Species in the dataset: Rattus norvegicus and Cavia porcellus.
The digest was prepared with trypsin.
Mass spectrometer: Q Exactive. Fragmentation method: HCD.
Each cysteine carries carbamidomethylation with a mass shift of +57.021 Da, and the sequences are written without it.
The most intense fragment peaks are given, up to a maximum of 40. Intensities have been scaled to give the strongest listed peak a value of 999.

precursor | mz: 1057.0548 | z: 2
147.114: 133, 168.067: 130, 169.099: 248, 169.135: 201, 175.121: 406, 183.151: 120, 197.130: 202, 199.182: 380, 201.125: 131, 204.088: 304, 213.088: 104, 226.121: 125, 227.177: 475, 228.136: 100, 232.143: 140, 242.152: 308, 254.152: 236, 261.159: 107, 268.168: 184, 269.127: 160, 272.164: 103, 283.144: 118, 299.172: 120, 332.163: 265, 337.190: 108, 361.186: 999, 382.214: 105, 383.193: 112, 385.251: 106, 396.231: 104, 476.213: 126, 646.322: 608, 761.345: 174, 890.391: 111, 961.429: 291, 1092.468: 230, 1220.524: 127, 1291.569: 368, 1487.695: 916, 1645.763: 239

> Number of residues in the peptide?
Peptide length = 20 residues.

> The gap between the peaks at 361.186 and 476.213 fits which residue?
Delta = 115.027; match: aspartate (D) (residue mass 115.027).

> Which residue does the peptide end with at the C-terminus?
R = arginine.

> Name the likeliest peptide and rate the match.
* ILLQGTPVAQMAEDAVDGER (confidence 0.99)

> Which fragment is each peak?
169.135 -> int PV-CO, 175.121 -> y1, 197.130 -> int PV, 199.182 -> a2, 227.177 -> b2, 242.152 -> int LQ, 268.168 -> int PVA, 299.172 -> int LQG, 361.186 -> y3, 476.213 -> y4, 646.322 -> y6, 761.345 -> y7, 890.391 -> y8, 961.429 -> y9, 1092.468 -> y10, 1220.524 -> y11, 1291.569 -> y12, 1487.695 -> y14, 1645.763 -> y16

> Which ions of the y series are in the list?
y1, y3, y4, y6, y7, y8, y9, y10, y11, y12, y14 and y16.

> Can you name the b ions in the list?
b2.

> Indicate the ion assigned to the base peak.
The ion y3 accounts for m/z 361.186: the last 3 residues (GER), charge 1+.